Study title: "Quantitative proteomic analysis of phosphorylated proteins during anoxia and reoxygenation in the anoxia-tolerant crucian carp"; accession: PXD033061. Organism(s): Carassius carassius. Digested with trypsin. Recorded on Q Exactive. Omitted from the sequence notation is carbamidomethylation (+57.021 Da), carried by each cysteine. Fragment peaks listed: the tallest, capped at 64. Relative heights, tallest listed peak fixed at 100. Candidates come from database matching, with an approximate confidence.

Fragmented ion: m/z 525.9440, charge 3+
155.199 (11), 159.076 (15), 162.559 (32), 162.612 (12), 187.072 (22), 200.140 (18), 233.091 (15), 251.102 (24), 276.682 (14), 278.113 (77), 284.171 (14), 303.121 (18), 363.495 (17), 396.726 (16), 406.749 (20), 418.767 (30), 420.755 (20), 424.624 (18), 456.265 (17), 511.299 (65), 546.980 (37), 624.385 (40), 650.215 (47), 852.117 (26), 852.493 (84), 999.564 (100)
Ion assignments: a2 at 159.076; b2 at 187.072; internal-YN at 278.113; y2 at 284.171; y4 at 511.299; y5 at 624.385; y7 at 852.493; y8 at 999.564
First choice: ADYNLFDLLLNHK
Conf.: 0.99
Modified residues: none; Share of listed intensity explained: 52%; Cleavages seen: 6 of 12; Neutral mass: 1574.810 Da; Order taken from the database: A1-D2, Y3-L5, D7-L8, L10-N11, H12-K13